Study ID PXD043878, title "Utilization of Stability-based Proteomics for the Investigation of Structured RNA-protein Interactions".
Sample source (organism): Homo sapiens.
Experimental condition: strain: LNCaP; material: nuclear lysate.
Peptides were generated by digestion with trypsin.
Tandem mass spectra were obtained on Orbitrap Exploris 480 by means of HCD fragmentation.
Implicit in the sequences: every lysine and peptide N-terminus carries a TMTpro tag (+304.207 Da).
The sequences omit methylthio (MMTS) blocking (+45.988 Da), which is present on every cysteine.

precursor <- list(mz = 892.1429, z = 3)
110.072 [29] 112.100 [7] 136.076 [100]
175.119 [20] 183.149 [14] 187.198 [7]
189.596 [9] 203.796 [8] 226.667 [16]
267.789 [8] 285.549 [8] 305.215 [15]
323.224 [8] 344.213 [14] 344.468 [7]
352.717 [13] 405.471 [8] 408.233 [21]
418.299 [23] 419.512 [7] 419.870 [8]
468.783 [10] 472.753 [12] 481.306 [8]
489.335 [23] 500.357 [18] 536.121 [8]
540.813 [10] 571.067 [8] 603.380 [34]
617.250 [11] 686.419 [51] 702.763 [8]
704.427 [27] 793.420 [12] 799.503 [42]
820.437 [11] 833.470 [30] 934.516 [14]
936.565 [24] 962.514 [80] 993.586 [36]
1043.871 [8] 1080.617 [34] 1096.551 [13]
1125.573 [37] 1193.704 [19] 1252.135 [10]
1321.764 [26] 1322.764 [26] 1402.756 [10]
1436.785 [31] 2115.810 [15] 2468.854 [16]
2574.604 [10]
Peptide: LANTEEYIDGALSGHLGEVLIR
Reliability: 99%
Chemical formula: C112[13C]7H193N29[15N]2O38; Mass error: -8.6 ppm; Share of listed intensity explained: 70%; Cleavages seen: 17 of 21; Protein: Small nuclear ribonucleoprotein F (SNRPF, P62306); Location: 44-65; Termini: one end was not made by the enzyme; Residues whose order the peaks leave open: G10-A11, G17-E18, V19-I21
Peak identities:
mz,ion
136.076,immonium Y
962.514,b6
686.419,y6
799.503,y7
1125.573,b7
993.586,y9
603.380,b3
1080.617,y10
1436.785,y14
833.470,b5
110.072,immonium H
704.427,b4
1322.764,y13 isotope
1321.764,y13
936.565,y8
489.335,b2
418.299,b1
175.119,y1
1193.704,y11
500.357,y4
305.215,tag ion
934.516,a6
540.813,y10²⁺
468.783,y8²⁺